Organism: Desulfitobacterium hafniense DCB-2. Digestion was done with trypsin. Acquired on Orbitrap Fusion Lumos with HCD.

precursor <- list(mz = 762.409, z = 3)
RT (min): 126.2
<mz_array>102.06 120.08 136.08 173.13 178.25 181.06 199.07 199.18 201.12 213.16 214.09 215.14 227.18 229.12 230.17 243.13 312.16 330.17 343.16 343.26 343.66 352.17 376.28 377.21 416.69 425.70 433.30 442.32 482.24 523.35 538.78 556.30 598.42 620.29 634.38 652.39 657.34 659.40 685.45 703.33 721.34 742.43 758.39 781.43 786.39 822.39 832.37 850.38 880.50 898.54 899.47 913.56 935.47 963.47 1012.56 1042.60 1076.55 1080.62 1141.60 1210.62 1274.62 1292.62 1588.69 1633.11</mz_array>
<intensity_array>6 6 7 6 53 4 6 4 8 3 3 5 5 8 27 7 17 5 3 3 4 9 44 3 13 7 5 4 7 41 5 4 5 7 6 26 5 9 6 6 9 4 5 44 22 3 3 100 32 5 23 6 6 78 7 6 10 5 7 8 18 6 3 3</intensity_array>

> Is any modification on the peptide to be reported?
Yes, it is modified: a TMT 6/10/11-plex tag on the N-terminus, oxidation on M1 and a TMT 6/10/11-plex tag on K15.

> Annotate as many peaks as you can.
376.28 is y_1 | 523.35 is y_2 | 652.39 is y_3 | 781.43 is y_4 | 880.50 is y_5 | 1080.62 is y_7 | 377.21 is b_1 | 620.29 is b_3 | 721.34 is b_4 | 850.38 is b_5 | 963.47 is b_6 | 1076.55 is b_7 | 1292.62 is b_9 | 634.38 is y_3-H2O | 556.30 is b_3-CH4SO | 657.34 is b_4-CH4SO | 703.33 is b_4-H2O | 786.39 is b_5-CH4SO | 832.37 is b_5-H2O | 899.47 is b_6-CH4SO | 1012.56 is b_7-CH4SO | 1141.60 is b_8-CH4SO | 1274.62 is b_9-H2O | 822.39 is a_5 | 935.47 is a_6 | 173.13 is internal SL-CO | 199.18 is internal IL-CO | 201.12 is internal SL | 213.16 is internal LV | 215.14 is internal EI-CO | 227.18 is internal IL | 229.12 is internal VE | 243.13 is internal EI | 312.16 is internal LES-H2O | 330.17 is internal LES | 102.06 is Imm-E | 120.08 is Imm-F | 230.17 is whole tag

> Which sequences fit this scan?
[TMT6plex]-M[Oxidation]NETEILESLVEEFK[TMT6plex] (confidence 99%)

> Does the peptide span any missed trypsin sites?
Zero.

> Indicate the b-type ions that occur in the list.
b1, b3, b4, b5, b6, b7 and b9.